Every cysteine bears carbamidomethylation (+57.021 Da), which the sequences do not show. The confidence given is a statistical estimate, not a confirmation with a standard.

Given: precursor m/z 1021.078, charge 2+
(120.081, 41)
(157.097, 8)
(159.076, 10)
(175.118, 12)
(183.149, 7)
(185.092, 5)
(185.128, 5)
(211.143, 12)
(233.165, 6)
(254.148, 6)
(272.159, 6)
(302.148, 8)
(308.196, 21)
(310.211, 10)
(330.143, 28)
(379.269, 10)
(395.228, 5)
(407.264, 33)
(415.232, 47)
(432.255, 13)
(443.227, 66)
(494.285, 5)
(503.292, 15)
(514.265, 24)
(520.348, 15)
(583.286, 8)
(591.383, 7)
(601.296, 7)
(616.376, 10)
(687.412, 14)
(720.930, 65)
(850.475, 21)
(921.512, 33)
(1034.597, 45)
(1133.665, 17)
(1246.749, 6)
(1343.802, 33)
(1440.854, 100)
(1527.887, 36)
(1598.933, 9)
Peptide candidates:
1. [-17.0265]-QAFLASPPLVIAYAIAGTVR 99%
Formula: C97H153N23O25
From protein: aconitate hydratase (acnD, A0ABR4RIT8)
Species: Bordetella bronchiseptica
Measured neutral mass: 2040.141 Da
Peak annotations: immonium F = 120.081 | internal-SP-CO = 157.097 | internal-AS = 159.076 | y1 = 175.118 | internal-PL-CO = 183.149 | internal-SP = 185.092 | internal-LA = 185.128 | internal-PL = 211.143 | internal-LAS-H2O = 254.148 | internal-LAS = 272.159 | a3 = 302.148 | internal-PPL = 308.196 | internal-PLV = 310.211 | b3 = 330.143 | internal-SPPL = 395.228 | internal-PPLV = 407.264 | y4-NH3 = 415.232 | y4 = 432.255 | b4 = 443.227 | y5 = 503.292 | b5 = 514.265 | internal-PPLVI = 520.348 | b6-H2O = 583.286 | internal-PPLVIA = 591.383 | b6 = 601.296 | y6 = 616.376 | y7 = 687.412 | y14++ = 720.930 | y8 = 850.475 | y9 = 921.512 | y10 = 1034.597 | y11 = 1133.665 | y12 = 1246.749 | y13 = 1343.802 | y14 = 1440.854 | y15 = 1527.887 | y16 = 1598.933

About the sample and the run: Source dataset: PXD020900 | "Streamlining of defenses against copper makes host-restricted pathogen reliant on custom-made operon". Sample origin: Bordetella bronchiseptica. The sample: material: cells; medium: Stainer-Scholte medium. Protein cleavage by trypsin. Mass spectrometer used: Q Exactive.